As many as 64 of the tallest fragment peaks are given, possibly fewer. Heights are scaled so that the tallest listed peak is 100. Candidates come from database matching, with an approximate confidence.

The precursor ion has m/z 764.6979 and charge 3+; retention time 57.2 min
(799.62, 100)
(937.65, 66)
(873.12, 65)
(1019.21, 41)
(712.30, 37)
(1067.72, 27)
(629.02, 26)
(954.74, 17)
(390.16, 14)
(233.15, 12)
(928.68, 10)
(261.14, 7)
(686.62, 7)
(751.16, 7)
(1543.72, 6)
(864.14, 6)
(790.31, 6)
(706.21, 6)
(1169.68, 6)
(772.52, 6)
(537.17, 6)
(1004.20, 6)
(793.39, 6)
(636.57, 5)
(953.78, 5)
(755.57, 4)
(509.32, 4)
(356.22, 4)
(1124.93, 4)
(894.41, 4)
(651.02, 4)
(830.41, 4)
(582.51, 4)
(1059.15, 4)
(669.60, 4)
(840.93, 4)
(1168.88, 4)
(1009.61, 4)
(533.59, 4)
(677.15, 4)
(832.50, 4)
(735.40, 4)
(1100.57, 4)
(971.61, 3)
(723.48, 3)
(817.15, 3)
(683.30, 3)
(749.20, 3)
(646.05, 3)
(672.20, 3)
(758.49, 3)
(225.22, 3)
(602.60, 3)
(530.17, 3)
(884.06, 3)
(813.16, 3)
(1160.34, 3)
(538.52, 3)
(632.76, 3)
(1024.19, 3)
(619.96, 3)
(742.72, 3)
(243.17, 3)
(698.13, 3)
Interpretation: SAPYEFPEDSPIEQLEERR [0.99]
PTMs: none; Matched intensity: 63%; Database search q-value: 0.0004; Organism: Pogona vitticeps; Residues the ladder does not order: S1-A2, P11-E13, Q14-R19
Fragment ions: 530.17 is b5-H2O, 629.02 is y10 2+, 686.62 is y11 2+, 712.30 is y17 3+, 751.16 is y12 2+, 799.62 is y13 2+, 830.41 is y6, 873.12 is y14 2+, 928.68 is y15-H2O 2+, 937.65 is y15 2+, 1019.21 is y16 2+, 1067.72 is y17 2+, 1169.68 is y9

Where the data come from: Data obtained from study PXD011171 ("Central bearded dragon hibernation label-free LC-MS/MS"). In terms of species, the sample is from Pogona vitticeps. enzyme=trypsin. Spectra were acquired on Orbitrap Fusion Lumos. Fragment masses are of low resolution, good to about 0.5 m/z.